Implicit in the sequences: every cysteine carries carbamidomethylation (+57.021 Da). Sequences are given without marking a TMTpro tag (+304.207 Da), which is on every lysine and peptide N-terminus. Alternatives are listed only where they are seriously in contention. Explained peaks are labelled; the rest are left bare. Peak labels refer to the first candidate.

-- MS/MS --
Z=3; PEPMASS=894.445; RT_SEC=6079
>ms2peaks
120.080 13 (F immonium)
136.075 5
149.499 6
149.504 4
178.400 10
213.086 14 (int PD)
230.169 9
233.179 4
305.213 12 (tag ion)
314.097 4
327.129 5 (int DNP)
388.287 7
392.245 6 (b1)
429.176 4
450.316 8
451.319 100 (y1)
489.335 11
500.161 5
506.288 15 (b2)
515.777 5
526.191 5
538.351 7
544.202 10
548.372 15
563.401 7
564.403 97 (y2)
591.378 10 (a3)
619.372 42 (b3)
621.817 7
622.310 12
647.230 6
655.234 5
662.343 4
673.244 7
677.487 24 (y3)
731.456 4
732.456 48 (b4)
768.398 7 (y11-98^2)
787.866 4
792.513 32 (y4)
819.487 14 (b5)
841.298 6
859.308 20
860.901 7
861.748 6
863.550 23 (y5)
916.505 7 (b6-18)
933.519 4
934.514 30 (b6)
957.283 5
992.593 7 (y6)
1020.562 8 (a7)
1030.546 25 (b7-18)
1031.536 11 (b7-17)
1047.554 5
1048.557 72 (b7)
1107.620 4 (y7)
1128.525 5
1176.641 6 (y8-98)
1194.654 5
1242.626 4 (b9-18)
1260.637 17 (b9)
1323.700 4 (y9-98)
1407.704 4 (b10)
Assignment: SNILSDNPDFS[Phospho]DEADIIK
Confidence in the match: 0.99
Elemental formula: C101[13C]14H184N23[15N]4O43P | Calculated monoisotopic mass: 2680.3130 Da | Matched intensity: 73% | Bonds covered: 16 of 17 | Protein match: WD repeat and HMG-box DNA-binding protein 1 (WDHD1, O75717) | Neutral mass: 2680.313 Da

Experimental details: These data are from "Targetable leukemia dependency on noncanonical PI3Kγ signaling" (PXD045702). Organism(s): Homo sapiens. Protein cleavage by trypsin. The instrument in this experiment was Orbitrap Fusion Lumos; ions were fragmented by HCD.